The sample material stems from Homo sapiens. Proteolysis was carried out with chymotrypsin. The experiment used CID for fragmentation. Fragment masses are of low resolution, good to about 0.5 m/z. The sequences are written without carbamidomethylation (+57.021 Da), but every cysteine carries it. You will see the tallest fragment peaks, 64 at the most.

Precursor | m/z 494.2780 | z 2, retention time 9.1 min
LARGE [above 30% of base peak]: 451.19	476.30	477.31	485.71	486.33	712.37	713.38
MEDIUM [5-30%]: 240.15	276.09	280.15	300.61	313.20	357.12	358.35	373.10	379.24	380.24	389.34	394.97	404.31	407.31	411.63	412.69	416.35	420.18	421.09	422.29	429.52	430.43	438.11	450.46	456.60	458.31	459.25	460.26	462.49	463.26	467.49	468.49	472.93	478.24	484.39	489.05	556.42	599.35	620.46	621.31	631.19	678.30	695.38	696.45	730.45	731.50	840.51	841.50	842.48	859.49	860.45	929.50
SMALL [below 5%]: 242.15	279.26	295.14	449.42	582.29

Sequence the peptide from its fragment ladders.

The precursor ion (m/z 494.2780, charge 2+) has a neutral mass of 986.541 Da.

y ions in order from the C-terminus, measured from water plus a proton (19.018):
y2 276.09: +257.07 = a mass that would fit A + W, or C(+57.02) + P, or E + K/Q, or R + T
y3 389.34: +113.25 = L/I
y 730.45: +341.11 = a gap of unknown composition
y 859.49: +129.04 = E
Delta mass, final y ion to intact peptide (MH+): 128.06 = K/Q

b ladder, starting at 1.007 for a proton, read from the N-terminus:
b 599.35: +598.34 = a gap of unknown composition
b 712.37: +113.02 = L/I
b 840.51: +128.14 = K/Q
Taking water and the last b ion from MH+ leaves 129.03 = E

Combined: (K/Q)E[gap 341.11]L(K/Q)E. These steps give only the mass of each gap. Leu and Ile weigh the same, so both are written L.

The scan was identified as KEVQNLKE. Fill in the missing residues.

341.11: VQN, 341.170 by calculation
The whole peptide comes to 986.540 Da, against 986.541 measured.

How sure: near certain, 99%
Fragment ions:
* 240.15 = b2-18
* 276.09 = y2
* 389.34 = y3
* 485.71 = p-18^2+
* 582.29 = b5-17
* 599.35 = b5
* 695.38 = b6-17
* 712.37 = b6
* 730.45 = y6
* 731.50 = y6 isotope
* 840.51 = b7
* 841.50 = y7-18
* 859.49 = y7
* 860.45 = y7 isotope